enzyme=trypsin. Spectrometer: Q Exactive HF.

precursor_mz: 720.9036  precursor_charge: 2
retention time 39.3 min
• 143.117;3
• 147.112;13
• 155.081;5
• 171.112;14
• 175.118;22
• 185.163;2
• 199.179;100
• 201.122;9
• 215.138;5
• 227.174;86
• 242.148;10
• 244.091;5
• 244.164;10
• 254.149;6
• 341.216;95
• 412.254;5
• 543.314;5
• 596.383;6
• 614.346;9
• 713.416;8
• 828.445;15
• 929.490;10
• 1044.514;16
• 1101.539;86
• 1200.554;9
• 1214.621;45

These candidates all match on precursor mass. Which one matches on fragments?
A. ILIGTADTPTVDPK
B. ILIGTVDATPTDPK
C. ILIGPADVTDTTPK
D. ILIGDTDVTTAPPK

Answer: D (ILIGDTDVTTAPPK). b and y ions that find a matching peak: 6 for A, 6 for B, 6 for C and 12 for D.

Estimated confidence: confident, 99%
Fragment assignments: 143.117 -> internal IG-28, 147.112 -> y1, 171.112 -> internal IG, 199.179 -> a2, 201.122 -> internal VT, 227.174 -> b2, 244.164 -> y2, 341.216 -> y3, 412.254 -> y4, 614.346 -> y6, 713.416 -> y7, 828.445 -> y8, 929.490 -> y9, 1044.514 -> y10, 1101.539 -> y11, 1214.621 -> y12